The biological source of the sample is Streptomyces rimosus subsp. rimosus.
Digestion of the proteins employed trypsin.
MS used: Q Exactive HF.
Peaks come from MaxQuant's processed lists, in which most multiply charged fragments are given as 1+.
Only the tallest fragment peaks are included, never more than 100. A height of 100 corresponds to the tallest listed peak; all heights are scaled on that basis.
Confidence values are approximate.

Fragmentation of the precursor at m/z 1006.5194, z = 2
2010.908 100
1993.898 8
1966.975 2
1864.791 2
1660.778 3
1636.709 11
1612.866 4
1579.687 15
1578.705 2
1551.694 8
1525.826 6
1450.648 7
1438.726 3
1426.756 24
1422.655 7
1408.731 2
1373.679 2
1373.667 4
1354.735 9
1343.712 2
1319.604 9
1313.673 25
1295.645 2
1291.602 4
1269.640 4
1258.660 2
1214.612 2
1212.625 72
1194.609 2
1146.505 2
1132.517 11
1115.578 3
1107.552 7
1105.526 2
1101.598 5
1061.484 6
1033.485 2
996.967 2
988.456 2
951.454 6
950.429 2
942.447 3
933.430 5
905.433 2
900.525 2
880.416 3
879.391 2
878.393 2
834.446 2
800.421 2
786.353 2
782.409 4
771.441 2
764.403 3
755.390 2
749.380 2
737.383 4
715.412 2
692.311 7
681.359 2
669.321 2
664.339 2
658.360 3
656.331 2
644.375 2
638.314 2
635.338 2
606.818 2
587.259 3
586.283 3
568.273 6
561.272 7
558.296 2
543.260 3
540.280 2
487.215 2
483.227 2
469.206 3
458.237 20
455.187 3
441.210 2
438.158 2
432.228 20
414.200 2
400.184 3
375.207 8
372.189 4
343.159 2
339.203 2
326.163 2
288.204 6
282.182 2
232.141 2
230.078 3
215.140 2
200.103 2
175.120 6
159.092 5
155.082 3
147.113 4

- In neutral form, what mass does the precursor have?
  Using (m/z − 1.00728) × 2, the mass is 2011.024 Da.

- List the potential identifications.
  GGDGLSVLTPGGTEITVPGER, probability 0.99

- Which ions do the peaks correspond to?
  y1+: 175.12
b3+: 230.08
a5+: 372.19
b5+: 400.18
y4-NH3+: 441.21
y4+: 458.24
b6-H2O+: 469.21
b6+: 487.22
y5-NH3+: 540.28
y11++: 558.30
b7-H2O+: 568.27
b7+: 586.28
y12++: 606.82
y6+: 658.36
b8-H2O+: 681.36
y7+: 771.44
b9-H2O+: 782.41
b9+: 800.42
y11+: 1115.58
y12-H2O+: 1194.61
y12+: 1212.63
y13+: 1313.67
y14-H2O+: 1408.73
y14+: 1426.76
y15+: 1525.83
y16+: 1612.87

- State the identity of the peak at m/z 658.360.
  Identity of m/z 658.360: y6+ - the last 6 residues (TVPGER), charge 1+.

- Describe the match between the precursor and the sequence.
  By calculation the m/z is 1006.5184, which means an error of +1.0 ppm.

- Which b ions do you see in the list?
  b3, b5, b6, b7 and b9.